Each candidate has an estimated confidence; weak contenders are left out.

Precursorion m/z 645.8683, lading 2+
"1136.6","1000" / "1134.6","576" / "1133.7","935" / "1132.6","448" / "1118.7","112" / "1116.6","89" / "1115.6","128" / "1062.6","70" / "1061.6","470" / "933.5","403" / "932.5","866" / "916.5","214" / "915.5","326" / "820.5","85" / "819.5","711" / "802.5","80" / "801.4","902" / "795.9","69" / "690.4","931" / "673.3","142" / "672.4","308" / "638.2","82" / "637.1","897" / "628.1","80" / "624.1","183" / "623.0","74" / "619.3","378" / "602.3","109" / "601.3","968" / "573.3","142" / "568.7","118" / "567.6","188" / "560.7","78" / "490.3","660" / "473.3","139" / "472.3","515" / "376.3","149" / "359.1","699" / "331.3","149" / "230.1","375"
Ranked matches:
1) [TMT6plex]-EIEAENK[TMT6plex] (0.99)
PTMs: a TMT 6/10/11-plex tag on the N-terminus and a TMT 6/10/11-plex tag on K7
Calculated monoisotopic mass: 1289.7233 Da
Explained intensity: 64%
Backbone bonds with an ion: 6 of 6
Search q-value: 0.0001
Order taken from the database: none
Assigned peaks:
  331.3 a1
  359.1 b1
  376.3 y1
  472.3 b2
  490.3 y2
  573.3 a3
  601.3 b3
  619.3 y3
  637.1 parent-H2O++
  672.4 b4
  673.3 b4 M+1
  690.4 y4
  801.4 b5
  802.5 b5 M+1
  819.5 y5
  820.5 y5 M+1
  915.5 b6
  916.5 b6 M+1
  932.5 y6
  933.5 y6 M+1

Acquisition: Material from Homo sapiens was analysed. Experimental condition: fraction: 5. Cleavage enzyme: trypsin. Instrument used: Orbitrap Fusion Lumos. Fragmentation used: CID. Expect fragment mass errors of up to 0.5 m/z.